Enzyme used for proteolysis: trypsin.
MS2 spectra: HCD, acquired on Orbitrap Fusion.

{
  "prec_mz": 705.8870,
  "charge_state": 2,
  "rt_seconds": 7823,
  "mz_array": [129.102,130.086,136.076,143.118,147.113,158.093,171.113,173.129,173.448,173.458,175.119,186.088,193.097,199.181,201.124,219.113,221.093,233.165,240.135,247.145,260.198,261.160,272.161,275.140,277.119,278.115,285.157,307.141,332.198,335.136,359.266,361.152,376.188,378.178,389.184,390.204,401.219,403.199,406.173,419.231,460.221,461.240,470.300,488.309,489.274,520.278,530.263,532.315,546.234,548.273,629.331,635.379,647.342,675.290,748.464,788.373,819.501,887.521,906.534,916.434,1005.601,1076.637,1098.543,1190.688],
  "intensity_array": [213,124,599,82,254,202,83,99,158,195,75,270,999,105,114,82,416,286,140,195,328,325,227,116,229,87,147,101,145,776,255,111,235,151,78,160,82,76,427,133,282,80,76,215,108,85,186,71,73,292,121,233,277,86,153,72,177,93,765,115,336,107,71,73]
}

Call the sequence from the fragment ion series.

Precursor record: m/z 705.8870 | charge 2+ | neutral mass 1409.759 Da.

Series: y; read from: C-terminus; start: water plus a proton (19.018):
y1 147.113: +128.095 = K
y2 260.198: +113.085 = L/I
y3 359.266: +99.068 = V
y4 488.309: +129.043 = E
y5 635.379: +147.070 = F
y6 748.464: +113.085 = L/I
y7 819.501: +71.037 = A
y8 906.534: +87.033 = S
y9 1005.601: +99.067 = V
y10 1076.637: +71.036 = A
y11 1190.688: +114.051 = N
From the end of the y ladder to the whole peptide (MH+): 220.08 = maybe G + Y; order not shown

The b ions, taken from the N-terminus, build up from a proton (1.007):
b2 221.093: +220.086 = maybe G + Y; order not shown
b3 335.136: +114.043 = N
b4 406.173: +71.037 = A

So far the sequence reads <220.086>NAVSALFEVLK, with masses in place of the unread parts. Read L as L or I.

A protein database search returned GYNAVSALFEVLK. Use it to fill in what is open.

220.086 = GY (calculated 220.085)
Its calculated mass is 1409.755 Da, and the precursor gives 1409.759.

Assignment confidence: high
Fragment assignments: 193.097 = a2; 335.136 = b3; 906.534 = y8; 136.076 = Y immonium; 406.173 = b4; 221.093 = b2; 1005.601 = y9; 260.198 = y2; 261.160 = LF internal; 233.165 = LF-CO internal; 186.088 = NA internal; 359.266 = y3; 147.113 = y1; 376.188 = FEV internal; 635.379 = y5; 277.119 = FE internal; 272.161 = SAL internal; 488.309 = y4; 129.102 = y1-H2O; 158.093 = NA-CO internal; 819.501 = y7; 390.204 = LFE internal; 748.464 = y6; 378.178 = a4; 285.157 = NAV internal; 332.198 = ALF internal; 419.231 = SALF internal; 130.086 = y1-NH3; 489.274 = LFEV internal; 1076.637 = y10; 307.141 = a3; 278.115 = YN internal; 171.113 = AV internal; 143.118 = AV-CO internal; 461.240 = ALFE internal; 470.300 = y4-H2O; 1190.688 = y11